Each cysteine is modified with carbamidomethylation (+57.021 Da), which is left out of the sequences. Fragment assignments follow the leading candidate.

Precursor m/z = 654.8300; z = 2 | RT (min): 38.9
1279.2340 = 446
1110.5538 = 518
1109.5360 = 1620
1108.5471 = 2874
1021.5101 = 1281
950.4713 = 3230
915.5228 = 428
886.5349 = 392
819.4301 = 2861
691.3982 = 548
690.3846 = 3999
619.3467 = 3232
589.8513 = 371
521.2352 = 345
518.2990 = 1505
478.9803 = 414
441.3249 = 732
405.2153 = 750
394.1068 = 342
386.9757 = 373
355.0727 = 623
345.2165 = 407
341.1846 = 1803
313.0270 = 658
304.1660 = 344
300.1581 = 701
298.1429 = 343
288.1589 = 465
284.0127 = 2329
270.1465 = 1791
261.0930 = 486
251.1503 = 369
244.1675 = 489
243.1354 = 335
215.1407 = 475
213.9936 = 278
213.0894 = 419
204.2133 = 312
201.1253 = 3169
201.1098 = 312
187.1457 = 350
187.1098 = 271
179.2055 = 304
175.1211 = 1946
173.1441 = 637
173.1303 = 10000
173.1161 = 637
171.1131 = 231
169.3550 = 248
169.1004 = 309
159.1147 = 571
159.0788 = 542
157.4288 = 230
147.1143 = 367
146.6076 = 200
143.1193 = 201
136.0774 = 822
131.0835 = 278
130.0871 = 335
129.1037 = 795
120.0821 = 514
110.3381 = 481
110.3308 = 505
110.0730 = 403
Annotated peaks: 175.1211 [y1 +R]; 304.1660 [y2 +E]; 405.2153 [y3 +T]; 518.2990 [y4 +I]; 619.3467 [y5 +T]; 690.3846 [y6 +A]; 819.4301 [y7 +E]; 950.4713 [y8 +M]; 1021.5101 [y9 +A]; 1108.5471 [y10 +S]; 201.1253 [b2 +SI]; 288.1589 [b3 +S]; 270.1465 [b3-18]; 341.1846 [b4-18]; 173.1303 [a2]; 131.0835 [SA-28 internal]; 159.0788 [SA internal]; 187.1457 [TI-28 internal]; 215.1407 [TI internal]; 261.0930 [ME internal]
Plausible peptides: {"SISAMEATITER": "99%"}
Elemental formula: C53H93N15O21S
Precursor mass error: +4.8 ppm
Explained intensity: 65%
Backbone bonds with an ion: 10 of 11
Protein: ER membrane protein complex subunit 1 (EMC1, Q8N766)
Protein positions: 843-854
Species: Homo sapiens
Observed mass: 1307.645 Da
Order not shown by the fragments: S1-I2

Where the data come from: Source species: Homo sapiens. Acquired with HCD fragmentation.